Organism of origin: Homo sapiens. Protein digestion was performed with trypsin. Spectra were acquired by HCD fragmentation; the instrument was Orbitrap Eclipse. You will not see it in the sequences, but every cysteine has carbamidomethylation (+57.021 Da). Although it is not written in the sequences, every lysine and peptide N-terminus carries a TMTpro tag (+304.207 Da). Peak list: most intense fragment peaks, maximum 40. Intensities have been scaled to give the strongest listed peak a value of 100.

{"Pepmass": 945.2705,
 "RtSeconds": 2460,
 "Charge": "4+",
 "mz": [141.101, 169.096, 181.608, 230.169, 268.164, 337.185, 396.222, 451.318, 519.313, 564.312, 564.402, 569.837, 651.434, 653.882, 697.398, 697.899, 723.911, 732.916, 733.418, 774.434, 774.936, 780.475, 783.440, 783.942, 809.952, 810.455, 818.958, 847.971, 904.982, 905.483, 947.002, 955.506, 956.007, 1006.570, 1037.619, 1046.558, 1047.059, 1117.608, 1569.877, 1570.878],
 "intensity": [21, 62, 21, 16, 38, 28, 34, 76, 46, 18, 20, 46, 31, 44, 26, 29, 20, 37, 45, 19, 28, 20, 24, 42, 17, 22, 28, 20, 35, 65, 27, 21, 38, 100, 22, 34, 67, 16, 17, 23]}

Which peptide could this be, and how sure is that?
QKGDTPASATAGDTLSVPAPAVQPEESLK
Est. probability: 0.99

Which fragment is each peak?
internal-PA-CO (141.101); internal-PA (169.096); internal-VPA (268.164); internal-PAPA (337.185); internal-PAVQ (396.222); y1 (451.318); b4++ (519.313); internal-PAPAVQ (564.312); y2 (564.402); b5++ (569.837); y3 (651.434); b7++ (653.882); b8++ (697.398); b8++ 13C (697.899); b9-H2O++ (723.911); b9++ (732.916); b9++ 13C (733.418); b10-H2O++ (774.434); b10-H2O++ 13C (774.936); y4 (780.475); b10++ (783.440); b10++ 13C (783.942); b11-H2O++ (809.952); b11-H2O++ 13C (810.455); b11++ (818.958); b13++ (904.982); b13++ 13C (905.483); b14++ (955.506); b14++ 13C (956.007); y6 (1006.570); b4 (1037.619); b16-H2O++ (1046.558); b16-NH3++ (1047.059); y7-NH3 (1117.608); y12 (1569.877); y12 13C (1570.878)

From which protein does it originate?
Isoform 2 of MICOS complex subunit MIC60 (IMMT, Q16891-2), residues 131 to 159.

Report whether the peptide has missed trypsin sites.
1 skipped, after K2.

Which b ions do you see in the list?
b4, b5, b7, b8, b9, b10, b11, b13 and b14.